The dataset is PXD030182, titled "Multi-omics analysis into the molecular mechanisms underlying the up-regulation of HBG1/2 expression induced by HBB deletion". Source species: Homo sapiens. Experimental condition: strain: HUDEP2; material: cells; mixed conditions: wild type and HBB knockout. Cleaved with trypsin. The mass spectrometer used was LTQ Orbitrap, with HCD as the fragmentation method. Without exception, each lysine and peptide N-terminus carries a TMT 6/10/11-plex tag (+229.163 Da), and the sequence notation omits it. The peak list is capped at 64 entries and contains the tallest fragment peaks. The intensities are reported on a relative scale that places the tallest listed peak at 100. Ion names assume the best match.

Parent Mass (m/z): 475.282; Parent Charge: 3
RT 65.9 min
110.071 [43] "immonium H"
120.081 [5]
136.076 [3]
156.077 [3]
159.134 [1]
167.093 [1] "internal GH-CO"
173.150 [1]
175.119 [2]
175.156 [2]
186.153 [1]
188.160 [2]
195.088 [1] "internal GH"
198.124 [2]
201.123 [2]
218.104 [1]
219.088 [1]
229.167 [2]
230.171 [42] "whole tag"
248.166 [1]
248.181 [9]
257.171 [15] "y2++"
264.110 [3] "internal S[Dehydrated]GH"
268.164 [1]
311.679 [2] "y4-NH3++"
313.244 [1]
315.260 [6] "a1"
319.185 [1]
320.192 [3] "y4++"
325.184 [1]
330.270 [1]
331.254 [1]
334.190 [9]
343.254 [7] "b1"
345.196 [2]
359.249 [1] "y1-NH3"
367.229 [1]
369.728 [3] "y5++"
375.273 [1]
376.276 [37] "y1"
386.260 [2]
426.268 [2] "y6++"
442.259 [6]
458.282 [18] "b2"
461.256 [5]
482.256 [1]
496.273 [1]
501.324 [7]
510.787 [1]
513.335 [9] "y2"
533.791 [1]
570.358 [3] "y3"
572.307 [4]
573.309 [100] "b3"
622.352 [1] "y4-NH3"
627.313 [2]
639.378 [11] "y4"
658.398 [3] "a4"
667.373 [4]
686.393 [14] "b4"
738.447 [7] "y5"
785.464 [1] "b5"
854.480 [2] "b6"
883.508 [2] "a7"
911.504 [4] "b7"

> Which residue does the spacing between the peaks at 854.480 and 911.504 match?
A residue mass of 57.021, that of glycine (G), matches the observed gap of 57.024.

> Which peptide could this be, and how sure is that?
IDDIVS[Dehydrated]GHK - 90%